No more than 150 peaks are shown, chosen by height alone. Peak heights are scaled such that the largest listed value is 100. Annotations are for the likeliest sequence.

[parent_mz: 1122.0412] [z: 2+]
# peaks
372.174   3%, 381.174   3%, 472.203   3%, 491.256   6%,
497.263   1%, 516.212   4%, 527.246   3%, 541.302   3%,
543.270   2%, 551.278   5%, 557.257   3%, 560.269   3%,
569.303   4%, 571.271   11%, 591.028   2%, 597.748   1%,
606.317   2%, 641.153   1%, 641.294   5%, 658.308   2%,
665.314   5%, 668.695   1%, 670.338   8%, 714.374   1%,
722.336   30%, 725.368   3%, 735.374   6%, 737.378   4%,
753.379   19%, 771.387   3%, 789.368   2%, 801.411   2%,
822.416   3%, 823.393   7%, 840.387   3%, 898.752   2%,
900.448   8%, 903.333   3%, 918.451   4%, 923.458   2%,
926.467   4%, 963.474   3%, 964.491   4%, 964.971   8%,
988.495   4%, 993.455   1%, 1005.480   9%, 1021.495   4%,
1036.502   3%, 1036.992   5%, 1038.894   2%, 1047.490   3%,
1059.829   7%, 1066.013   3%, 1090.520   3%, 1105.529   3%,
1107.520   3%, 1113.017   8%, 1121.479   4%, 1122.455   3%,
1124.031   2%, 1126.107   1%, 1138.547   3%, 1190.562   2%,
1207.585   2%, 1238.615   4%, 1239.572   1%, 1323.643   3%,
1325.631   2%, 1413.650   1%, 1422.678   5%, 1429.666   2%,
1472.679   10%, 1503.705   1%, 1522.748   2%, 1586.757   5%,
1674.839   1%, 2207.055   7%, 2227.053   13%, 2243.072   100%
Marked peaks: y5 (491.256) | y7 (665.314) | y8 (722.336) | y11 (1036.502) | y13 (1238.615) | y14 (1325.631) | y15 (1472.679) | y20^2 (963.474) | b5 (472.203) | b6 (571.271) | b7 (658.308) | b8 (771.387) | b9 (918.451) | b10 (1005.480) | b12 (1207.585) | b14 (1422.678) | y6-H2O (560.269) | y19-NH3^2 (926.467) | b8-H2O (753.379) | b9-H2O (900.448) | b12-NH3 (1190.562) | b15-H2O (1503.705) | precursor-H2O^2 (1113.017) | precursor (2243.072)
Putative peptide: TTN[+0.9840]GPVSLFSTTNTVGSSGTTGR, 0.95
Mods: deamidation on N3 | Monoisotopic mass: 2242.0713 Da | Mass error: -1.6 ppm | Backbone bonds with an ion: 12 of 22 | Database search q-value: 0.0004 | Organism: Mus musculus | Measured neutral mass: 2242.068 Da | Stretches of unproven order: T1-N3, G4-P5, N13-T14, G19-R23

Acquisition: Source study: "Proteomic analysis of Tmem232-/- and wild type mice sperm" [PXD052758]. Species of origin: Mus musculus. Recorded for this sample: material: sperm from caudal epididymis; time: 8 weeks old; multiplexed genotypes: Tmem232 knockout and wild type. Enzymatic digestion was performed using trypsin. These spectra were measured on timsTOF Pro. Note that fragments of known charge are reported as if singly charged.